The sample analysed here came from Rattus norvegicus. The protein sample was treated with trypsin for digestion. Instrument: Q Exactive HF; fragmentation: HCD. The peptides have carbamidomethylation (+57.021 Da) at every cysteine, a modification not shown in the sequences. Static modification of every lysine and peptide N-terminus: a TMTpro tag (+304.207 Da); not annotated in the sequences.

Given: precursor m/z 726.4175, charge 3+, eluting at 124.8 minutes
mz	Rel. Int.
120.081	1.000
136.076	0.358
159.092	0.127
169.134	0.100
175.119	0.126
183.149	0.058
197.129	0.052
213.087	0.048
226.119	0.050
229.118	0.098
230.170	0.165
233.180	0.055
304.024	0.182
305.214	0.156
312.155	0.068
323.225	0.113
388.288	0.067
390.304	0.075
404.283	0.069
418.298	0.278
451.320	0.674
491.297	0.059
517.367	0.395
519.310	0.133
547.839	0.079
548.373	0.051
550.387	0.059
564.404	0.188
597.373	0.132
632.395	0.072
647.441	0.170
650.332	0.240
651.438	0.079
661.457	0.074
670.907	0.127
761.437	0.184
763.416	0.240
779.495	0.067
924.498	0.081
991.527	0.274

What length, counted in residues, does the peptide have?
14 residues in total.

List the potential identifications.
1. ESEIIDFFLGASLK: confident

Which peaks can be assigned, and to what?
y1	451.320
y2	564.404
y3	651.438
y5	779.495
b3	650.332
b4	763.416
b6	991.527
int(ID)	229.118
immonium F	120.081
intact tag	305.214

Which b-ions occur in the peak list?
b3, b4 and b6.

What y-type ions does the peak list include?
y1, y2, y3 and y5.

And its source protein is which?
Small ribosomal subunit protein uS5 (Rps2, P27952), residues 90 to 103; it is shared, with other genes numbering 10.

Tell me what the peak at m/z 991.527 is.
What appears at m/z 991.527 is b6, namely the first 6 residues (ESEIID), charge 1+.